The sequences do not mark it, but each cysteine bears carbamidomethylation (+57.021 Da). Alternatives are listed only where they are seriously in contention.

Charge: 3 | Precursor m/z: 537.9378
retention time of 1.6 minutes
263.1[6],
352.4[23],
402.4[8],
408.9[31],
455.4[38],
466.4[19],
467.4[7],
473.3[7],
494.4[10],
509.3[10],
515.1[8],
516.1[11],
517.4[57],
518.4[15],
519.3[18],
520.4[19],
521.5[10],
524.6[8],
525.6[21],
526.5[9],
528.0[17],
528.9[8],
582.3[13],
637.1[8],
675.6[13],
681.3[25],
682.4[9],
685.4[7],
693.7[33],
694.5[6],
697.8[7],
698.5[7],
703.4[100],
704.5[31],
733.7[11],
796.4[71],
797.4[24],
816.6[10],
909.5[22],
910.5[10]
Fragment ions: 402.4 y4, 517.4 y5, 703.4 y6, 352.4 y6^2+, 816.6 y7, 408.9 y7^2+, 466.4 y8^2+, 516.1 y9^2+, 675.6 y12^2+, 263.1 b2, 582.3 b5, 681.3 b6, 796.4 b7, 909.5 b8, 455.4 b8^2+, 697.8 b12^2+, 733.7 b13^2+, 685.4 y6-18, 518.4 y5 13C, 682.4 b6 13C, 704.5 y6 13C, 797.4 b7 13C, 910.5 b8 13C
Possible sequences:
#1 YVGFDVDLWDAIAK | 99%
Mass error: -4.0 ppm; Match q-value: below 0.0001; Measured neutral mass: 1610.792 Da; Order not shown by the fragments: Y1-V2, G3-D5, A11-I12

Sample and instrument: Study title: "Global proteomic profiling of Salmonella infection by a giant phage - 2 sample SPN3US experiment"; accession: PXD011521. The proteins had been digested by trypsin. Spectra from LTQ Orbitrap Velos. MS2 resolution: low (0.5 m/z tolerance).